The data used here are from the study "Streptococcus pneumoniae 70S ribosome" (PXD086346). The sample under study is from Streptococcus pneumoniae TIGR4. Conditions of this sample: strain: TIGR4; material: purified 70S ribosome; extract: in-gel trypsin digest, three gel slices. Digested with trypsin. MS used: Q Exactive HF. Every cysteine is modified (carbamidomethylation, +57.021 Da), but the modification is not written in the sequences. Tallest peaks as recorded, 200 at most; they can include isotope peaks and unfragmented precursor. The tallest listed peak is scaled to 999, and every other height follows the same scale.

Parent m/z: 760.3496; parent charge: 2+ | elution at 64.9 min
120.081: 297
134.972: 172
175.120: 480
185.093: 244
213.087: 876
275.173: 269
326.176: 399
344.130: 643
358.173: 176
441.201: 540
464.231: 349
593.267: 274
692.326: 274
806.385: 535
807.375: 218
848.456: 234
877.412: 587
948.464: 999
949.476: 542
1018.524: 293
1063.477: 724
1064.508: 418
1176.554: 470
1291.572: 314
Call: MPDLN[Deamidated]AANVESAMR
Assignment confidence: 99%
Modifications: deamidation on N5
Theoretical neutral mass: 1518.6807 Da
Precursor mass error: +2.6 ppm
Matched intensity: 71%
Backbone bonds with an ion: 10 of 13
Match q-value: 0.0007
Order not fixed by the main ion series: M1-P2, S11-M13
Assignments: 175.12 [y1], 464.23 [y4], 593.27 [y5], 692.33 [y6], 806.39 [y7], 877.41 [y8], 948.46 [y9], 1063.48 [y10], 1176.55 [y11], 1291.57 [y12], 344.13 [b3], 185.09 [internal PD-CO], 213.09 [internal PD], 441.20 [internal PDLN[Deamidated]]